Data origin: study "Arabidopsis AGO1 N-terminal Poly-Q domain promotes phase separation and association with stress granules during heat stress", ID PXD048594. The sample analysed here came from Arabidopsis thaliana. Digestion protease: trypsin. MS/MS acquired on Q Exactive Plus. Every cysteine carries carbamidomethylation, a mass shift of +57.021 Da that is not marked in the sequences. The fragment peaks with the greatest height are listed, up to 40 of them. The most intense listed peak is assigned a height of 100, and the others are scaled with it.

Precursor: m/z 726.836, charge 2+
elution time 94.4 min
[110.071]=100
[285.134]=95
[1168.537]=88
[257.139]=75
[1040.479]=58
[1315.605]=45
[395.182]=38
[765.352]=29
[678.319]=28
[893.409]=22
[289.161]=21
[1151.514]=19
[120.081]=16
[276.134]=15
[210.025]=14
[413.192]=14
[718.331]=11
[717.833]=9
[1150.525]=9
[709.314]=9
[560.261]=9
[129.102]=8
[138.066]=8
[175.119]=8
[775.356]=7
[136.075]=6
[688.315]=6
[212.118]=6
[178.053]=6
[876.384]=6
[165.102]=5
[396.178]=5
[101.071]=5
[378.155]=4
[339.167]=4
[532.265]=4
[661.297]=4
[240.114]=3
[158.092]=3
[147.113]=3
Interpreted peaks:
- 101.071: immonium Q
- 110.071: immonium H
- 120.081: immonium F
- 136.075: immonium Y
- 158.092: y1-NH3
- 175.119: y1
- 257.139: a2
- 276.134: internal FQ
- 285.134: b2
- 289.161: y3
- 395.182: b3-H2O
- 413.192: b3
- 532.265: a4
- 560.261: b4
- 661.297: y6-NH3
- 678.319: y6
- 688.315: b5
- 717.833: precursor-H2O^2
- 718.331: precursor-H2O^2+i
- 765.352: y7
- 775.356: b6
- 876.384: y8-NH3
- 893.409: y8
- 1040.479: y9
- 1150.525: y10-H2O
- 1151.514: y10-NH3
- 1168.537: y10
- 1315.605: y11
Interpretation: HFQFQSPYEGGR [0.99]
PTMs: none | Theoretical neutral mass: 1451.6582 Da | Bonds covered: 8 of 11 | Source protein: Oleosin 21.2 kDa (At5g40420, Q39165) | Stretches of unproven order: P7-E9